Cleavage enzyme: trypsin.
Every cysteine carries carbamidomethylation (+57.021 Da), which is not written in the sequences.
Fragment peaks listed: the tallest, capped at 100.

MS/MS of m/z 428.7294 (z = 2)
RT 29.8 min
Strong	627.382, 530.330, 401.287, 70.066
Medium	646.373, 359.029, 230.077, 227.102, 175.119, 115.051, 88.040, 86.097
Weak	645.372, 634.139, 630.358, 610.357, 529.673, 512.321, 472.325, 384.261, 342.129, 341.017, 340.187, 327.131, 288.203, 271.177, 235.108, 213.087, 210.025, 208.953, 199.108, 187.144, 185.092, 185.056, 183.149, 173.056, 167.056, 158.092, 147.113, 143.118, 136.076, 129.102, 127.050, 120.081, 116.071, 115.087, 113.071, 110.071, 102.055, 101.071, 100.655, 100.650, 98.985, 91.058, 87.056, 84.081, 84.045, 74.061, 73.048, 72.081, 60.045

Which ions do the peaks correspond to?
175.12 [y1 +R], 288.20 [y2 +I], 401.29 [y3 +L], 530.33 [y4 +E], 627.38 [y5 +P], 115.05 [b2 +GG], 230.08 [b3 +D], 327.13 [b4 +P], 158.09 [y1-NH3], 271.18 [y2-NH3], 384.26 [y3-NH3], 512.32 [y4-H2O], 610.36 [y5-NH3], 87.06 [a2], 173.06 [int. GD], 185.09 [int. DP-CO], 199.11 [int. PE-CO], 213.09 [int. DP], 227.10 [int. PE], 340.19 [int. PEL], 342.13 [int. DPE], 70.07 [imm(P)], 84.05 [imm(E-H2O)], 86.10 [imm(L/I)], 88.04 [imm(D)], 102.06 [imm(E)]

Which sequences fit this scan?
GGDPELIR - 0.99

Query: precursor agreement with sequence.
The calculated m/z equals 428.7298; accordingly, the error equals -0.9 ppm.